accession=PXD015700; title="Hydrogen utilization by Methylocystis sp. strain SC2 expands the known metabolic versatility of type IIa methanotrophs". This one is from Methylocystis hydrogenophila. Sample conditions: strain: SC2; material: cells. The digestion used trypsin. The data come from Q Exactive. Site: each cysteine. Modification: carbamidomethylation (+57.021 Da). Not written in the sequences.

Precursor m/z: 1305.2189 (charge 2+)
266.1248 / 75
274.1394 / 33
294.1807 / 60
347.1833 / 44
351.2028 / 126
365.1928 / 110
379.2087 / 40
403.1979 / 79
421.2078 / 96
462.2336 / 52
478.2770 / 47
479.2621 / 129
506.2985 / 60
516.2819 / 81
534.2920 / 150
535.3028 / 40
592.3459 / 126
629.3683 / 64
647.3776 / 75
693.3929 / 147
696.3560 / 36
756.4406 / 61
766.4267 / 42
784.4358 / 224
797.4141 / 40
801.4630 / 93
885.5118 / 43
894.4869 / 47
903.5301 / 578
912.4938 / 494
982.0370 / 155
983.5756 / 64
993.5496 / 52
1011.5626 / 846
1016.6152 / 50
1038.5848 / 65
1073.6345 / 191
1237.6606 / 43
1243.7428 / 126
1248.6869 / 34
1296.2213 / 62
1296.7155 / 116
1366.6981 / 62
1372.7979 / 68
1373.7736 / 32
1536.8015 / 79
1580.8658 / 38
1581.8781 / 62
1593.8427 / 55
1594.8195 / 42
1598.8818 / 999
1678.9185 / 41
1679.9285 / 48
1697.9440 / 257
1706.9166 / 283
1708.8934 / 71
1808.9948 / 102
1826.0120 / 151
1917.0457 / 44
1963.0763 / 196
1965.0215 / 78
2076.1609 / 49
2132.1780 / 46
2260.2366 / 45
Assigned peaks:
294.18  y2
351.20  y3
479.26  y4
592.35  y5
693.39  y6
903.53  y8
1016.62  y9
1073.63  y10
1243.74  y12
1372.80  y13
1598.88  y15
1697.94  y16
1826.01  y17
1963.08  y18
982.04  y18(2+)
2076.16  y19
1038.58  y19(2+)
274.14  b3
421.21  b4
534.29  b5
647.38  b6
784.44  b7
912.49  b8
1011.56  b9
1237.66  b11
1366.70  b12
1536.80  b14
1593.84  b15
797.41  b15(2+)
1706.92  b16
1917.05  b18
462.23  y4-NH3
885.51  y8-H2O
1580.87  y15-H2O
1679.93  y16-H2O
1808.99  y17-NH3
403.20  b4-H2O
516.28  b5-H2O
629.37  b6-H2O
766.43  b7-H2O
894.49  b8-H2O
993.55  b9-H2O
506.30  a5
756.44  a7
1678.92  a16
1296.22  prec-H2O(2+)
1296.72  prec-NH3(2+)
266.12  internal HQ
365.19  internal HQV
379.21  internal IHQ
478.28  internal IHQV
1581.88  y15-H2O isotope
Shortlist:
1) TATFIIHQVPEEGIGLPLTLQGFK (very strong)
Chemical formula: C122H193N29O34 | Calculated mass: 2608.4265 Da | Matched intensity: 92% | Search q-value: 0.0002 | Order taken from the database: T1-T3, P10-E11, G13-I14, P17-L18, F23-K24